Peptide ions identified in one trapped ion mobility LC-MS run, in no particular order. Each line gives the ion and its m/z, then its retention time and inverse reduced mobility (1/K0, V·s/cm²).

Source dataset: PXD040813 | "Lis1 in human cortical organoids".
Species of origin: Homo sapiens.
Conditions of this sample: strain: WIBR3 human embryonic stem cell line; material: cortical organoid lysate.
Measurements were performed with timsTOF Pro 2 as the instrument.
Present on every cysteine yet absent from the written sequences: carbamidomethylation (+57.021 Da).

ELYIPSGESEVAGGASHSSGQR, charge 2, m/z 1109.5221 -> 1/K0 1.153, RT 36.8 min
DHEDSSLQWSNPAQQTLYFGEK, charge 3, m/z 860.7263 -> 1/K0 0.929, RT 60.8 min
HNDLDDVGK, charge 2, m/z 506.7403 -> 1/K0 0.830, RT 8.8 min
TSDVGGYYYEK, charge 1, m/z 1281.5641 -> 1/K0 1.530, RT 24.1 min
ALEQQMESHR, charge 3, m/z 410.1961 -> 1/K0 0.682, RT 9.6 min
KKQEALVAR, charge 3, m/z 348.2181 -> 1/K0 0.683, RT 3.6 min
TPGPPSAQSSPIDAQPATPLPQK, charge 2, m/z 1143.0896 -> 1/K0 1.139, RT 45.2 min
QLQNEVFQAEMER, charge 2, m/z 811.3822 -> 1/K0 0.989, RT 45.7 min
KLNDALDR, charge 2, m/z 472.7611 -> 1/K0 0.787, RT 9.7 min
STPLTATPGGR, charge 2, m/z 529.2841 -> 1/K0 0.810, RT 16.7 min
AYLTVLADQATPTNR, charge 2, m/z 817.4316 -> 1/K0 1.081, RT 50.1 min
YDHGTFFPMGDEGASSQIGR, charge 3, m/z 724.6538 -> 1/K0 0.863, RT 52.4 min
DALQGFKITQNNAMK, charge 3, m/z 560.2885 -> 1/K0 0.774, RT 43.4 min
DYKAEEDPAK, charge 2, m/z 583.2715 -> 1/K0 0.864, RT 8.3 min
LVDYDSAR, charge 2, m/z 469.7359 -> 1/K0 0.789, RT 16.2 min
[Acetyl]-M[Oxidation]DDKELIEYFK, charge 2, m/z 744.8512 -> 1/K0 1.016, RT 59.9 min
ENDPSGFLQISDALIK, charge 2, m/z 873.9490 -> 1/K0 1.048, RT 76.3 min
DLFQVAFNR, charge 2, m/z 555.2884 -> 1/K0 0.844, RT 62.2 min